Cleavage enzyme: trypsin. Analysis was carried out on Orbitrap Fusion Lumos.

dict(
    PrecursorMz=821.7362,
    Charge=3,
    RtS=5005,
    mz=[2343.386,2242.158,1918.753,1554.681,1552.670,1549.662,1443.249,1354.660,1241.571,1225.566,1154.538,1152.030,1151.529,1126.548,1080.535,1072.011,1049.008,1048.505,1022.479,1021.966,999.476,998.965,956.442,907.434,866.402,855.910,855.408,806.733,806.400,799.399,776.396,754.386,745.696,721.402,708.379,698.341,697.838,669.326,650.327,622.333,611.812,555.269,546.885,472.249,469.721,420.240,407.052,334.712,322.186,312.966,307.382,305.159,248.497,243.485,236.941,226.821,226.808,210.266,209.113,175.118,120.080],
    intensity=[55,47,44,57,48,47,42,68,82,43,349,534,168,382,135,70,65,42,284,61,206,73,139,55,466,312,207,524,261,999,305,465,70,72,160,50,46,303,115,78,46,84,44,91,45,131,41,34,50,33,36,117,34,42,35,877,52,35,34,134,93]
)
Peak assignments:
120.080  F immonium
175.118  y_1
305.159  y_2-NH3
322.186  y_2
420.240  b_1
469.721  y_8-H2O++
472.249  DSRL internal
555.269  b_7++
611.812  b_8++
622.333  a_3
650.327  b_3
669.326  b_9++
697.838  b_10++
698.341  b_10++ M+1
754.386  y_6
799.399  y_14++
855.408  b_13++
855.910  b_13++ M+1
866.402  b_5
907.434  y_16++
956.442  y_8
1021.966  b_16++
1022.479  y_18++
1126.548  y_10
1241.571  y_11
1354.660  y_12
Proposed peptide: [TMTpro]-DTETDSRLDGLSDAFS[Formyl]VFR
Confidence: 85%
Modifications: a TMTpro tag on the N-terminus and formylation on S16; Mass error: -0.7 ppm; Backbone bonds with an ion: 12 of 18; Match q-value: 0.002; Residues whose order the peaks leave open: T2-E3, T4-D5, S6-R7, S12-D13, A14-S16